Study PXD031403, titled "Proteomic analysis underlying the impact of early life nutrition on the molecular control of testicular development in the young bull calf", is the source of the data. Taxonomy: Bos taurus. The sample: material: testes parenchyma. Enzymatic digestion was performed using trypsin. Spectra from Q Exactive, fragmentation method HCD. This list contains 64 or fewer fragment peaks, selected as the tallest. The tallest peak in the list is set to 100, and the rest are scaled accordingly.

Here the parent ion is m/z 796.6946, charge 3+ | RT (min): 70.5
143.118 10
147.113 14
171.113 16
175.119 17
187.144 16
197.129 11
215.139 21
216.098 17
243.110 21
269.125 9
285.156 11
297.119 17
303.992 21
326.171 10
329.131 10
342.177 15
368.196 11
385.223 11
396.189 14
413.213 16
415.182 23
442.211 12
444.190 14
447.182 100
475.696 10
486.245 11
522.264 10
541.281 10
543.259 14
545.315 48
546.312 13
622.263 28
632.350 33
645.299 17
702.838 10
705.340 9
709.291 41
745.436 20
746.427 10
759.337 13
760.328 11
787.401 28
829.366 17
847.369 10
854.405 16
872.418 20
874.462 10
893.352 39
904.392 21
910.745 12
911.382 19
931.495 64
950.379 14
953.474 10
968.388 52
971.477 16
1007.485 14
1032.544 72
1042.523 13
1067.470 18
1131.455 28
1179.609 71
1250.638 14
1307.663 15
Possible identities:
#1 LTESPC(cam)ALVASQYGW(ox)SGNM(ox)ER (moderate)
Observed mass: 2387.062 Da
Annotation: 175.119 = y1; 187.144 = a2; 197.129 = b2-H2O; 215.139 = b2; 326.171 = b3-H2O; 415.182 = TESP internal; 442.211 = PC(cam)AL internal; 447.182 = y7-H2O++; 475.696 = y8-H2O++; 541.281 = PC(cam)ALV internal; 622.263 = y5; 645.299 = y6-CH4SO; 709.291 = y6; 759.337 = b7; 847.369 = y7-CH4SO; 854.405 = b8-H2O; 872.418 = b8; 893.352 = y7-H2O; 904.392 = y8-CH4SO; 911.382 = y7; 950.379 = y8-H2O; 953.474 = b9-H2O; 968.388 = y8; 971.477 = b9; 1042.523 = b10; 1131.455 = y9